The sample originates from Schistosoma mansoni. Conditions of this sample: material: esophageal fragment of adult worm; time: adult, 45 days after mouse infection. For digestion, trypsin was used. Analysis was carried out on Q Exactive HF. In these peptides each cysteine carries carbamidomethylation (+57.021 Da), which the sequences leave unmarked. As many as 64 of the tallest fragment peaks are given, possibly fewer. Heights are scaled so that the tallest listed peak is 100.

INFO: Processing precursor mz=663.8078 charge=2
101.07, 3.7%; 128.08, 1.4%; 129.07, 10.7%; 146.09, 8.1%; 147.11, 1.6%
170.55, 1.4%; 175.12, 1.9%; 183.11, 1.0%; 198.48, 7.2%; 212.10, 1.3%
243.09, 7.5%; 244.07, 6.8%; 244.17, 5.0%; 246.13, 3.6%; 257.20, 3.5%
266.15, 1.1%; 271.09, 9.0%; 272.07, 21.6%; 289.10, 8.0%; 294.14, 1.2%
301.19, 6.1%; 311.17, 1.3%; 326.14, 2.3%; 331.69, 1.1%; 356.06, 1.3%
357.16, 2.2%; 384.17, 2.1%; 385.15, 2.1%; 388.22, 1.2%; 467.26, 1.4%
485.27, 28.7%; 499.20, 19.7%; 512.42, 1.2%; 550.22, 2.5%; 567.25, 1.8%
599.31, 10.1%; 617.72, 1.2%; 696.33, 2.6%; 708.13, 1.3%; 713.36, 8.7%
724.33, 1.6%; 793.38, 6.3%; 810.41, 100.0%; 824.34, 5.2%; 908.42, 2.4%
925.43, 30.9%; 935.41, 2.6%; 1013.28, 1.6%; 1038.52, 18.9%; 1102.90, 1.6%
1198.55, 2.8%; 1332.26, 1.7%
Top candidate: QCIDPNNPSGPK (99%)
Modified residues: only the fixed ones
Calculated mass: 1325.6034 Da
Intensity explained: 79%
Bond coverage: 11 of 11
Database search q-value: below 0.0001
Measured neutral mass: 1325.601 Da
Identified fragments:
101.07, 3.7% a1; 128.08, 1.4% ?; 129.07, 10.7% ?; 146.09, 8.1% ?; 147.11, 1.6% y1
170.55, 1.4% ?; 175.12, 1.9% ?; 183.11, 1.0% ?; 198.48, 7.2% ?; 212.10, 1.3% int PN
243.09, 7.5% ?; 244.07, 6.8% ?; 244.17, 5.0% y2; 246.13, 3.6% ?; 257.20, 3.5% ?
266.15, 1.1% ?; 271.09, 9.0% b2-18; 272.07, 21.6% b2-17; 289.10, 8.0% b2; 294.14, 1.2% ?
301.19, 6.1% y3; 311.17, 1.3% ?; 326.14, 2.3% int PNN; 331.69, 1.1% ?; 356.06, 1.3% ?
357.16, 2.2% ?; 384.17, 2.1% b3-18; 385.15, 2.1% b3-17; 388.22, 1.2% y4; 467.26, 1.4% y5-18
485.27, 28.7% y5; 499.20, 19.7% b4-18; 512.42, 1.2% ?; 550.22, 2.5% ?; 567.25, 1.8% int PNNPSG
599.31, 10.1% y6; 617.72, 1.2% ?; 696.33, 2.6% y7-17; 708.13, 1.3% ?; 713.36, 8.7% y7
724.33, 1.6% ?; 793.38, 6.3% y8-17; 810.41, 100.0% y8; 824.34, 5.2% b7-18; 908.42, 2.4% ?
925.43, 30.9% y9; 935.41, 2.6% ?; 1013.28, 1.6% ?; 1038.52, 18.9% y10; 1102.90, 1.6% ?
1198.55, 2.8% y11; 1332.26, 1.7% ?